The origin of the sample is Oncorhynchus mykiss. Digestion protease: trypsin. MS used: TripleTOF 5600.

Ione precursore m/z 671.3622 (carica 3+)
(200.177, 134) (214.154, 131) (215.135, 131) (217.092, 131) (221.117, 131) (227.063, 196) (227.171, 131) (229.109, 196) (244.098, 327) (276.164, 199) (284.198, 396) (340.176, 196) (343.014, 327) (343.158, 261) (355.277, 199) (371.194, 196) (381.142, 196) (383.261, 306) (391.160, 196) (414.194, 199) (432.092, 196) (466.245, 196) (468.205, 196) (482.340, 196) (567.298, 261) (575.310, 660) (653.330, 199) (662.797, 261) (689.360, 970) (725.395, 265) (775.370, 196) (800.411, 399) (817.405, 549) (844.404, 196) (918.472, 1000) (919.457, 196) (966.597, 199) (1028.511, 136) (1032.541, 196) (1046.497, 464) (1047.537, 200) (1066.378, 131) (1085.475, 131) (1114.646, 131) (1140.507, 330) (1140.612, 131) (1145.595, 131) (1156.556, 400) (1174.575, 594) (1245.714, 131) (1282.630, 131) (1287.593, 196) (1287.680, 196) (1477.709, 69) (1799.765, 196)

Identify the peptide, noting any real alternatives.
IIGVVDQIQQTQNGLETR
Match confidence: 0.99
Alternatives: none found

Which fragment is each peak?
y(2) = 276.164, b(3) = 284.198, int VDQ = 343.158, int GVVD = 371.194, b(4) = 383.261, b(5) = 482.340, y(5) = 575.310, y(6) = 689.360, y(7) = 817.405, y(8) = 918.472, y(9)-H2O = 1028.511, y(10)-H2O = 1156.556, y(10) = 1174.575, y(11) = 1287.680

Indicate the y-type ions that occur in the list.
y2, y5, y6, y7, y8, y10 and y11.

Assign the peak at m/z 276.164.
The ion observed at m/z 276.164 is y(2). It represents the last 2 residues (TR), charge 1+.

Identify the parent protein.
Caveolae associated protein 1 (LOC110538196, A0A8C7PIB4), residues 74 to 91 (shared; other genes: 1).